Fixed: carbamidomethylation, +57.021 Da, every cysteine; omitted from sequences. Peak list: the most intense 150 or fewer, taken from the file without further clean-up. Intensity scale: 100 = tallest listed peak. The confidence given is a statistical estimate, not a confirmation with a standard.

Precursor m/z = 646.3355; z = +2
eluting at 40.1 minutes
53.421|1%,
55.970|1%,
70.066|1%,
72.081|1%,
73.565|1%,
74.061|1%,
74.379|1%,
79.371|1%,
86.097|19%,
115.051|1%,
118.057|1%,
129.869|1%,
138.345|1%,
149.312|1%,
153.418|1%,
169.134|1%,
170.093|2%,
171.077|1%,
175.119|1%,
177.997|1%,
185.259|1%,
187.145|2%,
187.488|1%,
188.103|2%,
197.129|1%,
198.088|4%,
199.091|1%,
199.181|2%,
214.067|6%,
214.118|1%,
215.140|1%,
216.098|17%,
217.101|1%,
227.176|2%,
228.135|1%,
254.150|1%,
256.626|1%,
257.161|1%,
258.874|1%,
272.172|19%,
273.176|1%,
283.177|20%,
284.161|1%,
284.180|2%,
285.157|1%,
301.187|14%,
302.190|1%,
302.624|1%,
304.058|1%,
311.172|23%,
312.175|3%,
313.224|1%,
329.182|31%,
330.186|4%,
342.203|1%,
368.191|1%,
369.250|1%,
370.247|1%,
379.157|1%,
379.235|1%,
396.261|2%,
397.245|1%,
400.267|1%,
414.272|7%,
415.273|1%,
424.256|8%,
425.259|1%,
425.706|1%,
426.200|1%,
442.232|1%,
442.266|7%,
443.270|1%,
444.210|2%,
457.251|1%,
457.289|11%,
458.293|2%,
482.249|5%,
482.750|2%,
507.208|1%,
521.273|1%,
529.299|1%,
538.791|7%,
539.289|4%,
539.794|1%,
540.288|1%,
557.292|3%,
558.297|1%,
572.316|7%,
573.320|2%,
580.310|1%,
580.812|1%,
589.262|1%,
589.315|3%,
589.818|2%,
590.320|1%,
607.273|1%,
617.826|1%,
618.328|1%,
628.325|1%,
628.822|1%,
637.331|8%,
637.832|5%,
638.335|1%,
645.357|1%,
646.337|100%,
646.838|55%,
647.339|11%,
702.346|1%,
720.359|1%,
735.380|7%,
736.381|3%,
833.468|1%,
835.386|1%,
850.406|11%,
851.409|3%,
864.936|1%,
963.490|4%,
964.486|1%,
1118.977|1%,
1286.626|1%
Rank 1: GGTIIDYDGKPR
Chance of being right: 0.99
Also possible: -
PTMs: none
Calculated mass: 1290.6568 Da
Error: -0.3 ppm
Bonds covered: 11 of 11
Protein match: UTP--glucose-1-phosphate uridylyltransferase (CNAG_02748, J9VMZ2)
Location: 287-298
Observed mass: 1290.656 Da
Identified fragments:
mz,ion
175.119,y1 +R
272.172,y2 +P
400.267,y3 +K
457.289,y4 +G
572.316,y5 +D
735.380,y6 +Y
368.191,y6²⁺
850.406,y7 +D
425.706,y7²⁺
963.490,y8 +I
482.249,y8²⁺
538.791,y9²⁺ +I
589.315,y10²⁺ +T
617.826,y11²⁺ +G
115.051,b2 +GG
216.098,b3 +T
329.182,b4 +I
442.266,b5 +I
557.292,b6 +D
720.359,b7 +Y
835.386,b8 +D
580.310,y10-H2O²⁺
198.088,b3-H2O
311.172,b4-H2O
424.256,b5-H2O
702.346,b7-H2O
188.103,a3
301.187,a4
414.272,a5
529.299,a6
637.331,precursor-H2O²⁺
646.337,precursor²⁺
187.145,internal TI-CO
197.129,internal TI-H2O
199.181,internal II-CO
215.140,internal TI
227.176,internal II
283.177,internal GKP
342.203,internal IID
507.208,internal IDYD
70.066,immonium P
74.061,immonium T
86.097,immonium L/I
199.091,b3-H2O iso1
217.101,b3 iso1
273.176,y2 iso1
284.180,internal GKP iso1
302.190,a4 iso1
312.175,b4-H2O iso1
330.186,b4 iso1
415.273,a5 iso1
425.259,b5-H2O iso1
443.270,b5 iso1
458.293,y4 iso1
482.750,y8²⁺ iso1
539.289,y9²⁺ iso1
539.794,y9²⁺ iso2
558.297,b6 iso1
573.320,y5 iso1
580.812,y10-H2O²⁺ iso1
589.818,y10²⁺ iso1
590.320,y10²⁺ iso2
618.328,y11²⁺ iso1
637.832,precursor-H2O²⁺ iso1
638.335,precursor-H2O²⁺ iso2
646.838,precursor²⁺ iso1
647.339,precursor²⁺ iso2
736.381,y6 iso1
851.409,y7 iso1
964.486,y8 iso1

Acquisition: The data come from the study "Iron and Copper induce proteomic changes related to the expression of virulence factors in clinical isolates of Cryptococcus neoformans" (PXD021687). The sample originates from Cryptococcus neoformans VNI. Recorded for this sample: strain: clinical isolate 2807 (VNI); material: cytoplasmic protein extract of yeast cells; medium: minimal medium. The digestion used trypsin. Instrument | Q Exactive HF.